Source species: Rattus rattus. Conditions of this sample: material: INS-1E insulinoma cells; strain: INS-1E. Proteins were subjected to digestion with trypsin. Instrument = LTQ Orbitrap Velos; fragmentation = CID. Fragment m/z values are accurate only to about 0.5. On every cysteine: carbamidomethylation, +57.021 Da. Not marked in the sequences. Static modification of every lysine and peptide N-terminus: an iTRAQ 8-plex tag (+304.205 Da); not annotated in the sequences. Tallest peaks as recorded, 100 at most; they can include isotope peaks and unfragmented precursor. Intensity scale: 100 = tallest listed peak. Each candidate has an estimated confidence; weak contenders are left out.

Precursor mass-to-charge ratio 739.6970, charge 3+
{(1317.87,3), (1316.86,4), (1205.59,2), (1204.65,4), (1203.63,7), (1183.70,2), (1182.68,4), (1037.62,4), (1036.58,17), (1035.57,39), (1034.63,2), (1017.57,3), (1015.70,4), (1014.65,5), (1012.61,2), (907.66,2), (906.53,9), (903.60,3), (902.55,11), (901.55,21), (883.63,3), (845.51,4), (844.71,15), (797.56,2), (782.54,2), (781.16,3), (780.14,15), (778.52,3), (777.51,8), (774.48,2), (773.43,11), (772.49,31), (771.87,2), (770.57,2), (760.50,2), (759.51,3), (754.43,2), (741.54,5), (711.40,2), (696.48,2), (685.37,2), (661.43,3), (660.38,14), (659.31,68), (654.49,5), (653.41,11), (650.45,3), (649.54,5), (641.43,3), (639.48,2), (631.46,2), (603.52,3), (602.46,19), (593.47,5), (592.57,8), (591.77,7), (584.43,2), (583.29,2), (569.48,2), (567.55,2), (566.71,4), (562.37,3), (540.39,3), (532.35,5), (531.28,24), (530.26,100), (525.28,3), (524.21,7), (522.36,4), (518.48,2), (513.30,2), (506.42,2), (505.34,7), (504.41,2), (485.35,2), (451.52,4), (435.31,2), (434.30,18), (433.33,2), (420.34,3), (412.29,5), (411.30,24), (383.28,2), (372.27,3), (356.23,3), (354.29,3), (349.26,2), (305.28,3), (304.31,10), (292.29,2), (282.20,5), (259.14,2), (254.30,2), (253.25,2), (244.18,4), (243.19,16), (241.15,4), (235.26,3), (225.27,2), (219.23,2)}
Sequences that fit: {"EAGSQEEPALELEPEER": "99%"}
Modifications: only the fixed ones
Calculated mass: 2216.0751 Da
Precursor error: -2.7 ppm
Backbone bonds with an ion: 13 of 16
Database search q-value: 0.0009
Residues the ladder does not order: P8-A9, P14-E15, E16-R17
Peaks accounted for:
| m/z | ion |
|---|---|
| 304.31 | y2 |
| 434.30 | b1 |
| 435.31 | b1 iso1 |
| 505.34 | b2 |
| 506.42 | b2 iso1 |
| 530.26 | y4 |
| 531.28 | y4 iso1 |
| 562.37 | b3 |
| 602.46 | b9^2 |
| 641.43 | y5-H2O |
| 649.54 | b4 |
| 650.45 | b4 iso1 |
| 659.31 | y5 |
| 660.38 | y5 iso1 |
| 759.51 | b5-H2O |
| 772.49 | y6 |
| 773.43 | y6 iso1 |
| 777.51 | b5 |
| 778.52 | b5 iso1 |
| 780.14 | b12^2 |
| 844.71 | b13^2 |
| 901.55 | y7 |
| 902.55 | y7 iso1 |
| 906.53 | b6 |
| 907.66 | b6 iso1 |
| 1014.65 | y8 |
| 1015.70 | y8 iso1 |
| 1017.57 | b7-H2O |
| 1035.57 | b7 |
| 1036.58 | b7 iso1 |
| 1182.68 | y10 |
| 1183.70 | y10 iso1 |
| 1203.63 | b9 |
| 1204.65 | b9 iso1 |
| 1316.86 | b10 |
| 1317.87 | b10 iso1 |